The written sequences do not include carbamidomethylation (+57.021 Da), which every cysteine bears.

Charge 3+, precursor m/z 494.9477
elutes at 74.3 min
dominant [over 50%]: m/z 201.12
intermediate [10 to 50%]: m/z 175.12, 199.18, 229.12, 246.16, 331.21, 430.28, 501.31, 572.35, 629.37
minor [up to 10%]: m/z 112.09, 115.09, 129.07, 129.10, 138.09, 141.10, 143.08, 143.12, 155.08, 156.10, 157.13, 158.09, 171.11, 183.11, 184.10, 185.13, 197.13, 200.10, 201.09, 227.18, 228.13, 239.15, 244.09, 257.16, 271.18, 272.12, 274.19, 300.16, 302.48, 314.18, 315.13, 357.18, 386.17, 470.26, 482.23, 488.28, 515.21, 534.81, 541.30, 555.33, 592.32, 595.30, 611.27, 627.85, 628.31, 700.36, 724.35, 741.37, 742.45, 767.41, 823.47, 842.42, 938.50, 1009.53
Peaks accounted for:
175.12 → y1
274.19 → y2
331.21 → y3
430.28 → y4
501.31 → y5
572.35 → y6
629.37 → y7
742.45 → y8
227.18 → b2
470.26 → b4
541.30 → b5
741.37 → b7
158.09 → y1-NH3
257.16 → y2-NH3
314.18 → y3-NH3
555.33 → y6-NH3
724.35 → b7-NH3
199.18 → a2
200.10 → internal GAA
228.13 → internal AVG
272.12 → internal EAA
300.16 → internal EIG
315.13 → internal NEA
357.18 → internal LNE
386.17 → internal NEAA
112.09 → imm. R-NH3
Rank 1: LLNEAAEIGAAVGVR 99%
PTMs: none | Mass error: +0.7 ppm | Intensity explained: 44% | Bonds covered: 11 of 14 | Stretches of unproven order: N3-E4, A6-E7

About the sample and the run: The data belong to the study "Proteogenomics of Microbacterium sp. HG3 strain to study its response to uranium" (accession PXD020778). Sample origin: Microbacterium sp. Experimental condition: strain: HG3. Digestion protease: trypsin. Spectrometer: Q Exactive HF.